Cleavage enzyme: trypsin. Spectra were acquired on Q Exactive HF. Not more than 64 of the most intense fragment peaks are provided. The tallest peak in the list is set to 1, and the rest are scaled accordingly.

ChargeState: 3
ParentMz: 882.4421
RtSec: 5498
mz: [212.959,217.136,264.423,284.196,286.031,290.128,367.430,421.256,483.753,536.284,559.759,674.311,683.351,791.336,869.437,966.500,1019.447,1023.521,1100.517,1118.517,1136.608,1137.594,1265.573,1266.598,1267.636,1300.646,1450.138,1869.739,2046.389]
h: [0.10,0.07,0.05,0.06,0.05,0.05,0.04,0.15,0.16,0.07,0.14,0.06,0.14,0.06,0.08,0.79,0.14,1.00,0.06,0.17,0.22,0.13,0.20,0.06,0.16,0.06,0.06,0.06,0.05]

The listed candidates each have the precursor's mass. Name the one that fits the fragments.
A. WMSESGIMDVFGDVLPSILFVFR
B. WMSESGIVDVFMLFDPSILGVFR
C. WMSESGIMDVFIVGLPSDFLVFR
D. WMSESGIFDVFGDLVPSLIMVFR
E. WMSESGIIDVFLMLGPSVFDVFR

Best fit: E
Matching the b and y ions to the spectrum gives 2 for A, 2 for B, 2 for C, 2 for D and 13 for E.

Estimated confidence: 0.99
Explained peaks: y9 (1023.521), y8 (966.500), y10 (1136.608), b11 (1265.573), b10 (1118.517), y8^2 (483.753), y11 (1267.636), y3 (421.256), y5 (683.351), b9 (1019.447), y7 (869.437), y4 (536.284), b10-H2O (1100.517), b7 (791.336), internal-GII (284.196), a2 (290.128)